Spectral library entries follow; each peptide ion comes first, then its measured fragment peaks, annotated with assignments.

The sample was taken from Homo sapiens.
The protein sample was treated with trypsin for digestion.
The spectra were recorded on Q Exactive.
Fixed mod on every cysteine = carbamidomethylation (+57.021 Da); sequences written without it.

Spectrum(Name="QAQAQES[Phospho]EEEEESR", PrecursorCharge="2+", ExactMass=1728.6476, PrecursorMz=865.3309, peaks=[
    (127.799,6),
    (136.062,39),
    (146.189,8),
    (152.057,56),
    (155.081,9),
    (172.108,12,"a(2)"),
    (182.091,15,"b(2)-H2O"),
    (183.075,10,"b(2)-NH3"),
    (197.199,7),
    (200.103,28,"b(2)"),
    (262.151,37,"y(2)"),
    (285.272,7),
    (310.152,13,"b(3)-H2O"),
    (311.135,100,"b(3)-NH3"),
    (328.161,17,"b(3)"),
    (331.163,7),
    (347.160,7),
    (350.689,7),
    (356.683,11),
    (382.172,31,"b(4)-NH3"),
    (391.192,17,"y(3)"),
    (399.201,10,"b(4)"),
    (428.497,7),
    (436.568,8),
    (520.230,19,"y(4)"),
    (649.281,8,"y(5)"),
    (707.792,13),
    (778.317,16,"y(6)"),
    (798.827,28),
    (807.337,93),
    (889.364,10,"y(7)-H2O"),
    (976.397,18,"y(8)-H3PO4"),
    (1087.423,36),
    (1105.429,81,"y(9)-H3PO4"),
    (1179.093,9),
    (1215.473,12),
    (1216.462,28),
    (1233.489,19,"y(10)-H3PO4"),
    (1304.531,50,"y(11)-H3PO4"),
    (1659.491,9)
])
Est. probability: 0.99